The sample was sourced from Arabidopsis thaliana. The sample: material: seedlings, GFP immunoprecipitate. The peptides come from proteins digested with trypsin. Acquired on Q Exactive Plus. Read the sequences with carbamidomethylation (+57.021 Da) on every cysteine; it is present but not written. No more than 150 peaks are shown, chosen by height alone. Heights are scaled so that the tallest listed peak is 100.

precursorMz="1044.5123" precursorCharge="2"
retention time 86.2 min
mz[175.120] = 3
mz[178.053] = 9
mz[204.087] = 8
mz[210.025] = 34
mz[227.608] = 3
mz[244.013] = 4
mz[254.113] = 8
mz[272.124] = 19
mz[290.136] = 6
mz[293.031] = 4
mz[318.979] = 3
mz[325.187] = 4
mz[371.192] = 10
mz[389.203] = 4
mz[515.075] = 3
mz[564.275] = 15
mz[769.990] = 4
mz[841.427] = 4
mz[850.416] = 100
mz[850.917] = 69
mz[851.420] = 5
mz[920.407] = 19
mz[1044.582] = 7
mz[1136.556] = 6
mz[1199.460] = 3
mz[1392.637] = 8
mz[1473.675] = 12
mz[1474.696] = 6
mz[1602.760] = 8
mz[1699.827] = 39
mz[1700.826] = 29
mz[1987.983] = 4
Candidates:
1) STTVPPLGSGGTLPSGN[Deamidated]GSSTGR	0.85
2) something else	0.15
Mods: deamidation on N17
Intensity explained: 73%
Cleavages seen: 7 of 22
Peak labels:
175.120	y1
564.275	y6
920.407	y10
1392.637	y16
1602.760	y18
1699.827	y19
850.416	y19++
290.136	b3
389.203	b4
272.124	b3-H2O
371.192	b4-H2O
850.917	y19++ isotope
851.420	y19++ 2nd isotope
1700.826	y19 isotope